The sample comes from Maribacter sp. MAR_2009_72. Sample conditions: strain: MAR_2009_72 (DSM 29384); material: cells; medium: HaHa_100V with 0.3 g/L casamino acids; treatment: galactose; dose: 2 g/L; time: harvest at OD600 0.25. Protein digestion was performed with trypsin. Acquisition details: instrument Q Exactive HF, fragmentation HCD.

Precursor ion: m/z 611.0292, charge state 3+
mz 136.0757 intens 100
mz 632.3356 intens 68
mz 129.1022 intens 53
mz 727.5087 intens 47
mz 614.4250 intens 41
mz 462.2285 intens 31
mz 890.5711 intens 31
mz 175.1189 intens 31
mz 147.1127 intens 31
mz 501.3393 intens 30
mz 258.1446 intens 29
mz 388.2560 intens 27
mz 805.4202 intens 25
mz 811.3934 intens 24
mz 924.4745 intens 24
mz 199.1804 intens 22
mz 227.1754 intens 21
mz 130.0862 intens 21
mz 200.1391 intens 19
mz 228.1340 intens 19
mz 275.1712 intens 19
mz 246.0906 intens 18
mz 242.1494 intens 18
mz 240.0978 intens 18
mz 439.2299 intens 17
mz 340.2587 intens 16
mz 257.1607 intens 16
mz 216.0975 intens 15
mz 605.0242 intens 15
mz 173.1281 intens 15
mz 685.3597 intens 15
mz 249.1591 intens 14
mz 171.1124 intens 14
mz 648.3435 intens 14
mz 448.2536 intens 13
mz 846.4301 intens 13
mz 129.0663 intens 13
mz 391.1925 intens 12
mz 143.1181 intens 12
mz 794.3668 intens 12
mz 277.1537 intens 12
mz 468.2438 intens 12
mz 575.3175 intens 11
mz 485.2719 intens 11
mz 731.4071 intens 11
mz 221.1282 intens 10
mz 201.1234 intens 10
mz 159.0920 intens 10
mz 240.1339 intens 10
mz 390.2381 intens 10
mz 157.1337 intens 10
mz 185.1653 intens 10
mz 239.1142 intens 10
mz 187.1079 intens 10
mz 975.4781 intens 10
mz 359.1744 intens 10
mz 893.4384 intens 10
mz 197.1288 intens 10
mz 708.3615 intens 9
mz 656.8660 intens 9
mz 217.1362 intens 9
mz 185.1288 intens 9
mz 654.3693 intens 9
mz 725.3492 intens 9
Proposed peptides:
- QQSIKENLYLLLLQK (0.99)
Mods: none | Elemental formula: C84H143N21O24 | Calculated monoisotopic mass: 1830.0615 Da | Precursor mass error: +2.3 ppm | Intensity explained: 48% | Backbone bonds with an ion: 7 of 14 | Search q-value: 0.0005 | Observed mass: 1830.066 Da | Residues the ladder does not order: Q1-L8
Matched peaks:
y1	147.11
y2	275.17
y3	388.26
y4	501.34
y5	614.43
y6	727.51
y7	890.57
y1-18	129.10
y1-17	130.09
y2-18	257.16
y2-17	258.14
b2-18	239.11
b2-17	240.10
b4-18	439.23
b7-17	811.39
b8-17	924.47
b11-18^2	656.87
precursor-18^3	605.02
int. LLL	340.26
int. LYL	390.24
int. IKEN	485.27
imm. Y	136.08